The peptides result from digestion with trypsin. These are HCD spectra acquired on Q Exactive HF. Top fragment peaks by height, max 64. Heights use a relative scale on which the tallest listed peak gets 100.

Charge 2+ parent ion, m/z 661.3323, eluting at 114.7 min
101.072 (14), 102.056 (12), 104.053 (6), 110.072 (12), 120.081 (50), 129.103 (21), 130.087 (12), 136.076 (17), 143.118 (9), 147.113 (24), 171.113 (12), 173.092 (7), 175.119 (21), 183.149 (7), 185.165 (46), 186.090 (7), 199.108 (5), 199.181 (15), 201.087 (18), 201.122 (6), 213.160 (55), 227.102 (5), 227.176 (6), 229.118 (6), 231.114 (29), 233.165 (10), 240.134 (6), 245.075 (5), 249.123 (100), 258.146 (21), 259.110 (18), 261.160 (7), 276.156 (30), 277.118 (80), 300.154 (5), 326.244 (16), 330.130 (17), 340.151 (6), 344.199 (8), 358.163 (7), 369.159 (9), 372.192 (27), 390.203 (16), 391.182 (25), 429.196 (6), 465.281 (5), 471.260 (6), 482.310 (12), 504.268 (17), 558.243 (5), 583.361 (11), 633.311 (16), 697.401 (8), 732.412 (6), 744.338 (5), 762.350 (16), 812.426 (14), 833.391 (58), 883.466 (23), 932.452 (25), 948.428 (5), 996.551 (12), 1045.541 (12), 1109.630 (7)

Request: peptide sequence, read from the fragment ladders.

The precursor is at m/z 661.3323, its charge is 2+, and its neutral mass is 1320.650 Da.

From a start of water plus a proton (19.018), the y ions read from the C-terminal end:
y1 147.113: +128.095 = K
y2 276.156: +129.043 = E
y3 391.182: +115.026 = D
y4 504.268: +113.086 = L/I
y5 633.311: +129.043 = E
y6 762.350: +129.039 = E
y7 833.391: +71.041 = A
y8 932.452: +99.061 = V
y9 1045.541: +113.089 = L/I
The last y ion falls 276.12 short of MH+, which corresponds to a gap, perhaps E + F

In the b series, reading runs from the N-terminus and begins at a proton (1.007):
b2 277.118: +276.111 = a gap, perhaps E + F
b3 390.203: +113.085 = L/I

What the steps support is <276.111>LVAEELDEK; they leave the rest open. L stands for leucine or isoleucine, which have the same mass.

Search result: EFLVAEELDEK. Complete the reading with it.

- EF: calculated 276.111, observed 276.111
Total: 1320.645 Da calculated, 1320.650 Da from the precursor.

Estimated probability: 99%
Fragment matches: 147.11: y1+, 276.16: y2+, 391.18: y3+, 504.27: y4+, 633.31: y5+, 762.35: y6+, 833.39: y7+, 932.45: y8+, 1045.54: y9+, 277.12: b2+, 390.20: b3+, 129.10: y1-H2O+, 130.09: y1-NH3+, 258.15: y2-H2O+, 744.34: y6-H2O+, 259.11: b2-H2O+, 372.19: b3-H2O+, 471.26: b4-H2O+, 102.06: a1+, 249.12: a2+, 143.12: internal VA-CO, 171.11: internal VA, 173.09: internal AE-CO, 185.17: internal LV-CO, 201.09: internal AE, 201.12: internal LD-CO, 213.16: internal LV, 229.12: internal LD, 233.17: internal FL-CO, 245.08: internal DE, 261.16: internal FL, 300.15: internal VAE, 330.13: internal AEE, 340.15: internal ELD-H2O, 358.16: internal ELD, 429.20: internal VAEE, 120.08: Imm-F